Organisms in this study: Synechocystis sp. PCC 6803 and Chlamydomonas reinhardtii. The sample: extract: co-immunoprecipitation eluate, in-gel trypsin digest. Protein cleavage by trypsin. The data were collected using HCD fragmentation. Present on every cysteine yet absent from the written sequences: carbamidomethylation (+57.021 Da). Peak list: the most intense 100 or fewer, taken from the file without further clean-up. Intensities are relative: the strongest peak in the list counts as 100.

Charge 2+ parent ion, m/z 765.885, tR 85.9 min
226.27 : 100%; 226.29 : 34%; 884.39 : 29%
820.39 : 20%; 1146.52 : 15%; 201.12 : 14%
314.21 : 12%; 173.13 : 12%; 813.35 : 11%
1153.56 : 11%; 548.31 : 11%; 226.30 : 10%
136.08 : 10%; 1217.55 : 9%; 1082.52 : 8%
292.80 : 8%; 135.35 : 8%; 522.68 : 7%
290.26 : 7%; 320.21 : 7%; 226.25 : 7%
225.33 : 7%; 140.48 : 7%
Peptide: SLIAYVAAEM[Oxidation]GAYR (90%)
Theoretical neutral mass: 1529.7548 Da
Bonds covered: 6 of 13
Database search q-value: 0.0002
Protein match: isoleucine--tRNA ligase (CHLRE_16g651750v5, A8J9F3)
Protein positions: 726-739
Taxon: Chlamydomonas reinhardtii
Neutral mass: 1529.755 Da
Residues whose order the peaks leave open: S1-L2, A8-R14
Annotation: immonium Y at 136.08, a2 at 173.13, b2 at 201.12, b3 at 314.21, b5 at 548.31, y7 at 813.35, y8-CH4SO at 820.39, y8 at 884.39, y10-CH4SO at 1082.52, y10 at 1146.52, y11-CH4SO at 1153.56, y11 at 1217.55